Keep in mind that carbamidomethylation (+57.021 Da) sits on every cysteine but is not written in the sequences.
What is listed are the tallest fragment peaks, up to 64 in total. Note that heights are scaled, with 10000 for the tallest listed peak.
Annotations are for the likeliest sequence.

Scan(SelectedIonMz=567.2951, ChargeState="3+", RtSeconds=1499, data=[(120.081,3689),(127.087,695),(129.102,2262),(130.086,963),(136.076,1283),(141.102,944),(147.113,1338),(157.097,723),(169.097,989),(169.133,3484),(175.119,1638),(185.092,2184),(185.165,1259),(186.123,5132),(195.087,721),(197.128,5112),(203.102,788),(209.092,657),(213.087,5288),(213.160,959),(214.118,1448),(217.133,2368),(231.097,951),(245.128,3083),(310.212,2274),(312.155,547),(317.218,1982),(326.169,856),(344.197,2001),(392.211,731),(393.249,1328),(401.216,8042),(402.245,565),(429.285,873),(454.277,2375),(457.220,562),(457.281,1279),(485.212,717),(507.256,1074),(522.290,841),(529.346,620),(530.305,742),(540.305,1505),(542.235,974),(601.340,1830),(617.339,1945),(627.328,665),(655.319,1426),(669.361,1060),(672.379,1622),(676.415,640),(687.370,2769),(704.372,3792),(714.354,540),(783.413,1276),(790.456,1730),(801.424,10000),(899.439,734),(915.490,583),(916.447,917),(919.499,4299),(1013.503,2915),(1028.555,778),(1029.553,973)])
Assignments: immonium F (120.081) | y1-H2O (129.102) | y1-NH3 (130.086) | immonium Y (136.076) | y1 (147.113) | internal-PS-CO (157.097) | internal-PV-CO (169.133) | internal-PS (185.092) | internal-VL-CO (185.165) | internal-HG (195.087) | internal-PV (197.128) | internal-TE-CO (203.102) | internal-PD (213.087) | internal-VL (213.160) | a2 (217.133) | internal-TE (231.097) | b2 (245.128) | internal-PVL (310.212) | y3 (317.218) | b3 (344.197) | y7-H2O++ (392.211) | y7++ (401.216) | a4 (429.285) | y4 (454.277) | b4 (457.281) | internal-PSYH (485.212) | y9++ (507.256) | internal-PVLTE (540.305) | internal-PSYHG (542.235) | y5 (617.339) | internal-PSYHGL (655.319) | b6-H2O (669.361) | b6 (687.370) | y6 (704.372) | y7-H2O (783.413) | y7 (801.424) | y8 (916.447) | y9 (1013.503)
Likeliest peptide: FPVLTEPDPSYHGLK
Confidence: near certain, 99%
Alternatives: none found
Modified residues: none
Elemental formula: C80H118N18O23
Backbone bonds with an ion: 11 of 14
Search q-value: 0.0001
Protein: O-acetylhomoserine/O-acetylserine sulfhydrylase (Cthe_1842, A3DGI4)
Residues: 236-250
Species: Acetivibrio thermocellus
Observed mass: 1698.863 Da

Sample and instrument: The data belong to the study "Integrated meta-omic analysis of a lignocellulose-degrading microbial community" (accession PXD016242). Enzyme used for proteolysis: trypsin. The mass spectrometer used was Q Exactive, with HCD as the fragmentation method.